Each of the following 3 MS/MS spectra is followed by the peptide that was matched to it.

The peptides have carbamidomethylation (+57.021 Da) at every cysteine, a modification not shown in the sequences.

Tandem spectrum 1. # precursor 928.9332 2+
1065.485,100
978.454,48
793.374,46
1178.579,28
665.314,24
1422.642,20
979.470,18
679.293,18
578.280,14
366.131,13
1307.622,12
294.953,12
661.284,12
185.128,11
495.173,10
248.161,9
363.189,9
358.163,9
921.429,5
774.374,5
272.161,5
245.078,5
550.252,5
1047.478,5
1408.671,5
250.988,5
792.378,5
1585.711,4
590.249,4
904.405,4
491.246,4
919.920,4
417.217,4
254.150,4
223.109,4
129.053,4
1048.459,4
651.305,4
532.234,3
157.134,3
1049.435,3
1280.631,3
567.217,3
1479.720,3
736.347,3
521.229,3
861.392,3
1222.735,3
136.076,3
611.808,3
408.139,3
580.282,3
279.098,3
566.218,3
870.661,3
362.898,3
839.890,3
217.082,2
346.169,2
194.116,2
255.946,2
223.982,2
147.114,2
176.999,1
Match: LASYDEISGQGASSQDTK, probability 99%
Peak assignments: 147.11 -> y_1 +K, 248.16 -> y_2 +T, 363.19 -> y_3 +D, 491.25 -> y_4 +Q, 578.28 -> y_5 +S, 665.31 -> y_6 +S, 736.35 -> y_7 +A, 793.37 -> y_8 +G, 921.43 -> y_9 +Q, 978.45 -> y_10 +G, 1065.49 -> y_11 +S, 1178.58 -> y_12 +I, 1307.62 -> y_13 +E, 1422.64 -> y_14 +D, 1585.71 -> y_15 +Y, 185.13 -> b_2 +LA, 272.16 -> b_3 +S, 550.25 -> b_5 +YD, 679.29 -> b_6 +E, 792.38 -> b_7 +I, 904.41 -> y_9-17, 1048.46 -> y_11-17, 254.15 -> b_3-18, 417.22 -> b_4-18, 532.23 -> b_5-18, 661.28 -> b_6-18, 774.37 -> b_7-18, 861.39 -> b_8-18, 1047.48 -> b_10-17, 157.13 -> a_2, 651.31 -> a_6, 919.92 -> p-18^2, 217.08 -> int DT, 245.08 -> int DE, 279.10 -> int YD, 358.16 -> int DEI, 366.13 -> int SYD, 408.14 -> int YDE, 495.17 -> int SYDE, 521.23 -> int YDEI, 136.08 -> Imm-Y

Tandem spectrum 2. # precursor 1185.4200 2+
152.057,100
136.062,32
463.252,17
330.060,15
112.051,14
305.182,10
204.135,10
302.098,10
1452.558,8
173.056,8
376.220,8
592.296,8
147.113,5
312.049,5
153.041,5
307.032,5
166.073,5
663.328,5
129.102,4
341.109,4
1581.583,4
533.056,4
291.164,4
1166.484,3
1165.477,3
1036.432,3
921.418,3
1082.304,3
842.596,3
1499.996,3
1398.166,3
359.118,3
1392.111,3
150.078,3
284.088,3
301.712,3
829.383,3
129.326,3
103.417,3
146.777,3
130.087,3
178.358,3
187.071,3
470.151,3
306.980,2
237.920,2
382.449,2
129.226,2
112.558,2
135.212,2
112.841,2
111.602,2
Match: [+43.0058]-EEGDGEEEDGDEDEEAESATGK, probability 90%
Peak assignments: 147.11 -> y_1 +K, 204.14 -> y_2 +G, 305.18 -> y_3 +T, 376.22 -> y_4 +A, 463.25 -> y_5 +S, 592.30 -> y_6 +E, 663.33 -> y_7 +A, 921.42 -> y_9 +EE, 1036.43 -> y_10 +D, 1165.48 -> y_11 +E, 1452.56 -> y_14 +DGD, 1581.58 -> y_15 +E, 173.06 -> b_1 +[+43.0058]-E, 302.10 -> b_2 +E, 359.12 -> b_3 +G, 129.10 -> y_1-18, 130.09 -> y_1-17, 284.09 -> b_2-18, 341.11 -> b_3-18, 1166.48 -> y_11 isotope

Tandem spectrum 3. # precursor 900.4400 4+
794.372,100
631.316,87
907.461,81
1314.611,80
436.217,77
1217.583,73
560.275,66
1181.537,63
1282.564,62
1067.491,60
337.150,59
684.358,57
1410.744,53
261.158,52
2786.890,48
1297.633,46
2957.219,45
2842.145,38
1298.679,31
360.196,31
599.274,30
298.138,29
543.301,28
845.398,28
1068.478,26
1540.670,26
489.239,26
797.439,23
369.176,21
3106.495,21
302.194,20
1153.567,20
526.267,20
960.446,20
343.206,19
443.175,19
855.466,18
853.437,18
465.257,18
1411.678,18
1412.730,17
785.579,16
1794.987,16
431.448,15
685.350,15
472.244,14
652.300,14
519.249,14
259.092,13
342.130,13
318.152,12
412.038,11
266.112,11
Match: MLSDLQVYKDSFELKFLEETNCLYAAEGQR selected as M+1, probability 90%
Peak assignments: 360.20 -> y_3 +GQR, 489.24 -> y_4 +E, 631.32 -> y_6 +AA, 794.37 -> y_7 +Y, 907.46 -> y_8 +L, 1067.49 -> y_9 +C, 1181.54 -> y_10 +N, 1282.56 -> y_11 +T, 1540.67 -> y_13 +EE, 560.28 -> b_5

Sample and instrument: Species of origin: Homo sapiens. Fragmentation: HCD.